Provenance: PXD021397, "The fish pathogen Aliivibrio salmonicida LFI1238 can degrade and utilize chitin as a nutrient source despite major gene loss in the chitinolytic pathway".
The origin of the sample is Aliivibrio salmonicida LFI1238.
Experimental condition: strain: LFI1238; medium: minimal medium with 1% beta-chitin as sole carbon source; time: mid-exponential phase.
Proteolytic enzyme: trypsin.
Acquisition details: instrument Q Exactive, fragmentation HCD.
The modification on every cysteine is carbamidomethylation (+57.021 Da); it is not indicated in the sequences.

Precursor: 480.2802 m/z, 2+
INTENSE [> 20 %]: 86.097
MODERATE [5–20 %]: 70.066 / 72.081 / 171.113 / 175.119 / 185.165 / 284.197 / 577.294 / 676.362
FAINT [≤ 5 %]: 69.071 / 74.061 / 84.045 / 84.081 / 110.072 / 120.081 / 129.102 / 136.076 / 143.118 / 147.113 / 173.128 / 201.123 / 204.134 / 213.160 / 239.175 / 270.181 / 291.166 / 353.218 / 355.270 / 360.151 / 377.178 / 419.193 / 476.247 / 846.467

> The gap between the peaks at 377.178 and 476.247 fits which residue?
The residue mass of valine (V) is 99.068, which matches the gap of 99.069.

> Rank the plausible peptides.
{"IGIVTVSDR": "99%"}

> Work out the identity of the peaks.
| m/z | ion |
|---|---|
| 86.097 | immonium L/I |
| 577.294 | y5 |
| 72.081 | immonium V |
| 284.197 | b3 |
| 171.113 | b2 |
| 175.119 | y1 |
| 676.362 | y6 |
| 185.165 | int IV-CO |
| 476.247 | y4 |
| 143.118 | a2 |
| 377.178 | y3 |
| 74.061 | immonium T |
| 201.123 | int VT |
| 213.160 | int IV |
| 846.467 | y8 |
| 270.181 | int GIV |
| 173.128 | int VT-CO |
| 360.151 | y3-NH3 |

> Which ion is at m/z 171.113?
The identity of the m/z 171.113 peak is b2: the first 2 residues (IG), charge 1+.

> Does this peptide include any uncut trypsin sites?
The peptide contains none.